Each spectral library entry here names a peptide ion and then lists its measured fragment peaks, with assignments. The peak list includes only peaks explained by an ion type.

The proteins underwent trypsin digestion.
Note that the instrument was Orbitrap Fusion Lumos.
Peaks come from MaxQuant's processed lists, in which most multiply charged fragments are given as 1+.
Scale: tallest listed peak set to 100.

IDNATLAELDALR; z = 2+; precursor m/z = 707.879
175.119: 20 <y1>
343.161: 11 <b3>
497.235: 57 <b5-H2O>
587.352: 14 <y5>
610.323: 12 <b6-H2O>
628.332: 34 <b6>
642.328: 11 <y12-H2O^2+>
716.391: 25 <y6>
787.430: 100 <y7>
900.519: 81 <y8>
1001.561: 100 <y9>
1186.637: 13 <y11>
Conf.: high